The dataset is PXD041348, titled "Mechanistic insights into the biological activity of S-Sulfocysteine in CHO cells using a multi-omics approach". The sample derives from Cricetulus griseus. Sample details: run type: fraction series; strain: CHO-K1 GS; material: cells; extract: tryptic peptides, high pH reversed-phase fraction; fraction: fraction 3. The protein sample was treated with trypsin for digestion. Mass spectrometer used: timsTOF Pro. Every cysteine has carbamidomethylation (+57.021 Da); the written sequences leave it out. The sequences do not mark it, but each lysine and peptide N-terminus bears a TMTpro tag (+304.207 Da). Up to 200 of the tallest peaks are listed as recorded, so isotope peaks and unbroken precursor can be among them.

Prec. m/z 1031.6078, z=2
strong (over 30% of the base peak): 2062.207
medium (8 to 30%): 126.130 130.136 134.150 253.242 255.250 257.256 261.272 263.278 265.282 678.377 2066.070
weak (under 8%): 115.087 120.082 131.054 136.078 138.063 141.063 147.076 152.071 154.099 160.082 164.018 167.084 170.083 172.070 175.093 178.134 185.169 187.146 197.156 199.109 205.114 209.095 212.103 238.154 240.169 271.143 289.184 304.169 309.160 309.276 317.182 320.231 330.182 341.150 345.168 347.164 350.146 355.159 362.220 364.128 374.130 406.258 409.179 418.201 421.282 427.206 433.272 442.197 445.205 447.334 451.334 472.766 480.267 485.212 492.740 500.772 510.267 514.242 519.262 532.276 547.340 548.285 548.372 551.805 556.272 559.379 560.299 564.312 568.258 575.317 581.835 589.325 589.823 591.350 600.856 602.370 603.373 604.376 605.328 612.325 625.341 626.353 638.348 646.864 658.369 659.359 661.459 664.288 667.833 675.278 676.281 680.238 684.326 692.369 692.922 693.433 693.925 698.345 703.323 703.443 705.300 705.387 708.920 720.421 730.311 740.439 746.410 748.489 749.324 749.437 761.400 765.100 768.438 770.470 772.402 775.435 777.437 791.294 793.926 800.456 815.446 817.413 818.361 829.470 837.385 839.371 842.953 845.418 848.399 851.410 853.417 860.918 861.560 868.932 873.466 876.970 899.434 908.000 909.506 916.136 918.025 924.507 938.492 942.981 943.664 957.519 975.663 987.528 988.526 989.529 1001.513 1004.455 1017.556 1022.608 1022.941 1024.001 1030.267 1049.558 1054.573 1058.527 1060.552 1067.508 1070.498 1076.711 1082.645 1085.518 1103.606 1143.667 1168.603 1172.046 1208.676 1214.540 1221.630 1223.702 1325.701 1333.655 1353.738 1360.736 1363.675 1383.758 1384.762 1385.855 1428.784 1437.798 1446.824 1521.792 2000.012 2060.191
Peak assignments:
ion	m/z
y2	548.37
y3	661.46
y4	748.49
y5	861.56
y10^2	692.92
b2	547.34
b3	678.38
b4	775.44
b6	987.53
y11-H2O^2	749.44
b10-H2O	1383.76
a1	406.26
p-H2O^2	1022.61
p	2062.21
reporter	126.13
reporter	130.14
reporter	134.15
b6 iso1	988.53
b6 iso2	989.53
b10-H2O iso1	1384.76
Likeliest peptide: ELMPPDTLLSLPK
Estimated confidence: probable, 90%
Runners-up: none
Monoisotopic mass: 2061.2041 Da
Intensity explained: 42%
Backbone bonds with an ion: 8 of 12
Precursor neutral mass: 2061.201 Da
Order taken from the database: E1-L2, P5-D6, T7-L8, P12-K13